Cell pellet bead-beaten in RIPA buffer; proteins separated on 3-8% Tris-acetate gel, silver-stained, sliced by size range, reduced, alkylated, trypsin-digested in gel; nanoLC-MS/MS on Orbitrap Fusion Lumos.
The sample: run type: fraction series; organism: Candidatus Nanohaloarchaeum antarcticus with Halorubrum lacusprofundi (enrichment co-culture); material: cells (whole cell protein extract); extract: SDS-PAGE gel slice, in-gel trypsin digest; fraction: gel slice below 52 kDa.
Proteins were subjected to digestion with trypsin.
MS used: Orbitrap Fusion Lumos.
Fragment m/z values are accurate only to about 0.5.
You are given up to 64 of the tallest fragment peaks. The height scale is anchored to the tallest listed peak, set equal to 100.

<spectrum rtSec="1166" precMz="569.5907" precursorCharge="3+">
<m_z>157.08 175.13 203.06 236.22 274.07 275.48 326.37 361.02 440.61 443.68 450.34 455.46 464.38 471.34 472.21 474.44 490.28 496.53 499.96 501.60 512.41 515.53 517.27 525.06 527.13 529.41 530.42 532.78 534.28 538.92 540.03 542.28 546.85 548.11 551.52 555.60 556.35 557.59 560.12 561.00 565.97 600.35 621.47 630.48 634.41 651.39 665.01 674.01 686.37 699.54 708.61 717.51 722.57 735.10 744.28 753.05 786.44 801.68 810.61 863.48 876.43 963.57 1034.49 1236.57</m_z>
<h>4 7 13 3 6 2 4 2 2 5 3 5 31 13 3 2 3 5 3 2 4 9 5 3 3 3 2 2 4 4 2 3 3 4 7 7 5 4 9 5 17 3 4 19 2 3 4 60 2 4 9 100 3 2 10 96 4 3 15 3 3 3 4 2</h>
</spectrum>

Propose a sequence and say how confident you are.
- SDASSETSRGEEPAGAR (confident)

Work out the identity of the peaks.
157.08 is y1-H2O | 203.06 is b2 | 274.07 is b3 | 361.02 is b4 | 471.34 is y5 | 472.21 is y5 iso1 | 515.53 is y10++ | 560.12 is b6-NH3 | 565.97 is y11++ | 600.35 is y6 | 630.48 is y12++ | 674.01 is y13++ | 708.61 is y14-H2O++ | 717.51 is y14++ | 744.28 is y15-H2O++ or y15-NH3++ | 753.05 is y15++ | 786.44 is y8 | 810.61 is y16++ | 1236.57 is b12

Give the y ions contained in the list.
y5, y6, y8, y10, y11, y12, y13, y14, y15 and y16.

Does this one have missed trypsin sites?
Missed cleavages: 1; C-terminal to R9.